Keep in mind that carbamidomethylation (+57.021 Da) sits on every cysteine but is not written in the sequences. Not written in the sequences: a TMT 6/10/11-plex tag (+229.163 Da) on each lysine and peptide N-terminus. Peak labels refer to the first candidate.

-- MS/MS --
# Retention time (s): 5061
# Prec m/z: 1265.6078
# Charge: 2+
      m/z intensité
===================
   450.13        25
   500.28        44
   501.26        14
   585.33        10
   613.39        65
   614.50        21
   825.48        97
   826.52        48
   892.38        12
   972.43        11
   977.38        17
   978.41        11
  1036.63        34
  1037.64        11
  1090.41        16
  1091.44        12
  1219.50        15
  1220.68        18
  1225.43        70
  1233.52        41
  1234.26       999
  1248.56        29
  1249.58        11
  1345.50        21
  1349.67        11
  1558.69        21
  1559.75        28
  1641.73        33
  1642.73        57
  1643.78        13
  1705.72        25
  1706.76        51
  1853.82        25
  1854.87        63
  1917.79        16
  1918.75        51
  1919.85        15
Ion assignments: y3 +CDR at 450.13 | y8 at 977.38 | y9 +L at 1090.41 | y13 at 1558.69 | y14 +M[Oxidation] at 1705.72 | b3 +AAQ at 500.28 | b4 +L at 613.39 | b6 +PD at 825.48 | b7 +M[Oxidation] at 972.43 | b3 isotope at 501.26 | b4 isotope at 614.50 | b6 isotope at 826.52 | y8 isotope at 978.41 | y9 isotope at 1091.44
Best hit: AAQLPDM[Oxidation]PLEELGQQVDCDR
Conf.: good
Could also be: -
Modifications: oxidation on M7
Elemental formula: C102[13C]4H173N28[15N]O38S2
Monoisotopic mass: 2529.2042 Da
Precursor error: -1.3 ppm
Taxon: Homo sapiens

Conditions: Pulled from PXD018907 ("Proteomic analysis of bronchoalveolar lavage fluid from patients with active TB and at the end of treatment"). This sample is of Homo sapiens origin. The sample: material: bronchoalveolar lavage fluid supernatant; mixed groups: active TB pretreatment and end of treatment in one TMT set; extract: albumin and IgG depleted, C18 StageTip fractionated peptides; fraction: fraction 3. Digest: trypsin. The instrument was Orbitrap Fusion Lumos, and the fragmentation method was CID. Fragment tolerance: 0.5 m/z.